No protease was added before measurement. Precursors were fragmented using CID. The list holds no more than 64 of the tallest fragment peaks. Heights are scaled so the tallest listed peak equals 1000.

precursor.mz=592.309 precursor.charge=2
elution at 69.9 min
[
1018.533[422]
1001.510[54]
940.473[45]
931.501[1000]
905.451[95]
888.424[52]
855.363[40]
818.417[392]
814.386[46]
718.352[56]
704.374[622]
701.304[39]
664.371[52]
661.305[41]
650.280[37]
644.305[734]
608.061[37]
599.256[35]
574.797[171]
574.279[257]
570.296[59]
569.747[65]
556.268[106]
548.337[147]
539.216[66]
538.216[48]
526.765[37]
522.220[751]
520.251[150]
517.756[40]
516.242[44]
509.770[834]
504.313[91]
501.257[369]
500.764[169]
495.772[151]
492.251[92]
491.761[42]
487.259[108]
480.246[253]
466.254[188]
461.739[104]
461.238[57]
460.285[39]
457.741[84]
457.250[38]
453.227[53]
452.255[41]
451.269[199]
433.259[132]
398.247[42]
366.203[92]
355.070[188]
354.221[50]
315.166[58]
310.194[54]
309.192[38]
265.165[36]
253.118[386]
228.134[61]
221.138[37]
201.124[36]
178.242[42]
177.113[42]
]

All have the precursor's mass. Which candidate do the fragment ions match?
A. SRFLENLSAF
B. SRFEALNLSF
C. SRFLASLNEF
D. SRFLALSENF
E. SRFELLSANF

SRFEALNLSF, labeled B. The number of matched b and y ions is 3 for A, 12 for B, 3 for C, 3 for D and 5 for E.

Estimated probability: 99%
Peak assignments: 253.118 (y2); 366.203 (y3); 480.246 (y4); 664.371 (y6); 940.473 (y8); 520.251 (b4); 704.374 (b6); 818.417 (b7); 931.501 (b8); 466.254 (b8^2); 1018.533 (b9); 509.770 (b9^2); 457.250 (b8-H2O^2); 457.741 (b8-NH3^2); 1001.510 (b9-NH3); 500.764 (b9-H2O^2); 501.257 (b9-NH3^2); 201.124 (int. LS); 228.134 (int. LN); 315.166 (int. NLS); 461.238 (int. FEAL)